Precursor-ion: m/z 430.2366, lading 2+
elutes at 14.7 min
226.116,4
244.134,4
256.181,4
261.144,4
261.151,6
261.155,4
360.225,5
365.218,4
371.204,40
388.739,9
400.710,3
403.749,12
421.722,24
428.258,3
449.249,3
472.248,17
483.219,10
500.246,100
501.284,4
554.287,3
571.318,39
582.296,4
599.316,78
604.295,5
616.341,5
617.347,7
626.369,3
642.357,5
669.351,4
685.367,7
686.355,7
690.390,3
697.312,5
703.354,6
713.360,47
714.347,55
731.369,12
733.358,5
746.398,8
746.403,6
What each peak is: y2 +NK at 261.155, y3 +V at 360.225, y5 +DE at 604.295, y6 +V at 703.354, b2 +RV at 256.181, b3 +D at 371.204, b4 +E at 500.246, b5 +V at 599.316, b6 +N at 713.360, y4-NH3 at 472.248, b4-NH3 at 483.219, b5-NH3 at 582.296, a5 at 571.318, a6 at 685.367, precursor-NH3^2+ at 421.722
Assignment: RVDEVNK - 99%
Modifications: none | Molecular formula: C35H62N12O13 | Precursor mass error: +3.2 ppm | Bonds covered: 6 of 6 | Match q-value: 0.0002 | Species: Phocaeicola dorei

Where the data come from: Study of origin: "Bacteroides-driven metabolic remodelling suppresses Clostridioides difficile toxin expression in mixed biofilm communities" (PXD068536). The biological material was derived from Phocaeicola dorei CL02T00C15. Recorded for this sample: strain: CL02T00C15; medium: SAB+ broth. Digestion was done with trypsin. Spectrometer: timsTOF Pro.